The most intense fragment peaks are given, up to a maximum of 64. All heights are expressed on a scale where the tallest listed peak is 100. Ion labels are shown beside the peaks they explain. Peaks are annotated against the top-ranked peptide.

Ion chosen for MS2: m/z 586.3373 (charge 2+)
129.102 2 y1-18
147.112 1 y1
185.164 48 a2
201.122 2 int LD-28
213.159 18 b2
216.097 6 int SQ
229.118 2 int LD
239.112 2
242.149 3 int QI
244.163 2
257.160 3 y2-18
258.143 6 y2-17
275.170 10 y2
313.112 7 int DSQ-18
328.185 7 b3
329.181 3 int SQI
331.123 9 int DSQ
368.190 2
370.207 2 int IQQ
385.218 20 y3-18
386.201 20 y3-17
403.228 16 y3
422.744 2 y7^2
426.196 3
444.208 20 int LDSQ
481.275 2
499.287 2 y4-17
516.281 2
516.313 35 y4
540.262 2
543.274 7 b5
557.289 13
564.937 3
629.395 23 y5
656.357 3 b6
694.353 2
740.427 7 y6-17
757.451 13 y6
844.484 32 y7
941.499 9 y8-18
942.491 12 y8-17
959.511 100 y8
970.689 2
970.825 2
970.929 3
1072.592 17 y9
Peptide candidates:
1) VLDSQIIQQK (near certain)
Modified residues: none
Molecular formula: C51H90N14O17
Calculated monoisotopic mass: 1170.6608 Da
Matched intensity: 92%
Bonds covered: 9 of 9
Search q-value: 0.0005
From protein: WD40 and SMC domain-containing protein (SS50377_12942, V6LQX5)
Position in protein: 1299-1308
Precursor neutral mass: 1170.660 Da
Residues whose order the peaks leave open: none

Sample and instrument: The sample under study is from Spironucleus salmonicida. Experimental condition: extract: native anti-HA co-immunoprecipitation eluate. Protein cleavage by trypsin. The instrument used was Orbitrap Fusion Lumos.